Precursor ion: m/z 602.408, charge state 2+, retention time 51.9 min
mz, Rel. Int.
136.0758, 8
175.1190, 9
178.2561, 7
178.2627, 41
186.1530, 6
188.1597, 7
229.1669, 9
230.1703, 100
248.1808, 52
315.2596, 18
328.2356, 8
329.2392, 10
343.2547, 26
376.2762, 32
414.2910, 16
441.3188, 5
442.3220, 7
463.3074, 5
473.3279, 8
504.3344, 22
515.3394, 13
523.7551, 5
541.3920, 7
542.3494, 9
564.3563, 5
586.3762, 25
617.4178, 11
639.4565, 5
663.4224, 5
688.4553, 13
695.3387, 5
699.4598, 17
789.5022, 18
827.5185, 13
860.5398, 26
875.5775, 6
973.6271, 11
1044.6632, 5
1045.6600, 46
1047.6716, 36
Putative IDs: {"[+229.1629]-VLVVTSK[+229.1629]": "90%"}
Theoretical neutral mass: 1202.8004 Da
Explained intensity: 26%
Cleavages seen: 6 of 6
Precursor neutral mass: 1202.801 Da
Residues the ladder does not order: none
Peak identities: 230.17 -> whole tag, 329.24 -> b1, 376.28 -> y1, 442.32 -> b2, 463.31 -> y2, 541.39 -> b3, 564.36 -> y3, 663.42 -> y4, 875.58 -> y6

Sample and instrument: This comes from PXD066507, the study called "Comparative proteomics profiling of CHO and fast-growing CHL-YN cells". The sample derives from Cricetulus griseus. Conditions of this sample: tmt channels: CHO-K1-IgG cells, CHL-YN-IgG cells, lung tissue (triplicates); fraction: 23. The proteins underwent trypsin digestion. These are HCD spectra acquired on Orbitrap Fusion Lumos.